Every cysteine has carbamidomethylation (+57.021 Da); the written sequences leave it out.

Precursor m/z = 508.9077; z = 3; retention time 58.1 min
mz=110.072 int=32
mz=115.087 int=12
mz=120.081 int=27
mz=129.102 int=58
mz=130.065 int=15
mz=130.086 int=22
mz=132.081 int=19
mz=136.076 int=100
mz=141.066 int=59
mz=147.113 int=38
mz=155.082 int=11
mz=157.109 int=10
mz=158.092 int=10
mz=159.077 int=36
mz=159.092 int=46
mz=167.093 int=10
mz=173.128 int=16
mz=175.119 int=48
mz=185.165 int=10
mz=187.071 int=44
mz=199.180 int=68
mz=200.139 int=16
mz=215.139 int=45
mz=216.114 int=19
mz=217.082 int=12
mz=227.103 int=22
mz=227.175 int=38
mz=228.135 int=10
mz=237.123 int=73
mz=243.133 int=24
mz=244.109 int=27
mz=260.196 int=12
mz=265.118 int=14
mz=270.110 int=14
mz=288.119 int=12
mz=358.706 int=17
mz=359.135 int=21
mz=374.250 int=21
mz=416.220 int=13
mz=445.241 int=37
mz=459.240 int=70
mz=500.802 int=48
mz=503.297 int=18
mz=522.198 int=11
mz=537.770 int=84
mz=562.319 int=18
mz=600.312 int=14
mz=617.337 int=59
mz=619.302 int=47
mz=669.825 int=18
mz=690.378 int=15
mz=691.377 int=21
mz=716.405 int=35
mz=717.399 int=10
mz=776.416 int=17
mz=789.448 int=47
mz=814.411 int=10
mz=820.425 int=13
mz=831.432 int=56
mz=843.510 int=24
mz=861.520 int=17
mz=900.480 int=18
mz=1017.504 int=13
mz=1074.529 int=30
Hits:
1. ADTYGWDVNEARK (99%)
Mods: none
Molecular formula: C66H97N19O23
Calculated mass: 1523.7005 Da
Bond coverage: 10 of 12
Ion assignments:
mz=110.072 int=32 [?]
mz=115.087 int=12 [?]
mz=120.081 int=27 [?]
mz=129.102 int=58 [y1-H2O]
mz=130.065 int=15 [?]
mz=130.086 int=22 [y1-NH3]
mz=132.081 int=19 [?]
mz=136.076 int=100 [imm(Y)]
mz=141.066 int=59 [?]
mz=147.113 int=38 [y1]
mz=155.082 int=11 [?]
mz=157.109 int=10 [?]
mz=158.092 int=10 [?]
mz=159.077 int=36 [a2]
mz=159.092 int=46 [imm(W)]
mz=167.093 int=10 [?]
mz=173.128 int=16 [?]
mz=175.119 int=48 [?]
mz=185.165 int=10 [?]
mz=187.071 int=44 [b2]
mz=199.180 int=68 [?]
mz=200.139 int=16 [?]
mz=215.139 int=45 [?]
mz=216.114 int=19 [internal GW-CO]
mz=217.082 int=12 [internal DT]
mz=227.103 int=22 [?]
mz=227.175 int=38 [?]
mz=228.135 int=10 [?]
mz=237.123 int=73 [internal TY-CO]
mz=243.133 int=24 [?]
mz=244.109 int=27 [internal GW]
mz=260.196 int=12 [?]
mz=265.118 int=14 [internal TY]
mz=270.110 int=14 [b3-H2O]
mz=288.119 int=12 [b3]
mz=358.706 int=17 [y6(2+)]
mz=359.135 int=21 [internal GWD]
mz=374.250 int=21 [y3]
mz=416.220 int=13 [y7(2+)]
mz=445.241 int=37 [?]
mz=459.240 int=70 [?]
mz=500.802 int=48 [?]
mz=503.297 int=18 [y4]
mz=522.198 int=11 [internal YGWD]
mz=537.770 int=84 [y9(2+)]
mz=562.319 int=18 [?]
mz=600.312 int=14 [y5-NH3]
mz=617.337 int=59 [y5]
mz=619.302 int=47 [y10(2+)]
mz=669.825 int=18 [y11(2+)]
mz=690.378 int=15 [?]
mz=691.377 int=21 [?]
mz=716.405 int=35 [y6]
mz=717.399 int=10 [?]
mz=776.416 int=17 [?]
mz=789.448 int=47 [?]
mz=814.411 int=10 [y7-NH3]
mz=820.425 int=13 [?]
mz=831.432 int=56 [y7]
mz=843.510 int=24 [?]
mz=861.520 int=17 [?]
mz=900.480 int=18 [?]
mz=1017.504 int=13 [y8]
mz=1074.529 int=30 [y9]

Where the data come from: Taxonomy: Nematostella vectensis. Eggs dejellied with cysteine; lysis in 8 M urea/ammonium bicarbonate, DTT/iodoacetamide, trypsin digestion, C18 StageTip desalting; nanoUHPLC 180-min gradient on 50 cm PepMap C18, Q Exactive Plus, data-dependent top-15 HCD. Enzyme: trypsin. Which fragmentation method? HCD.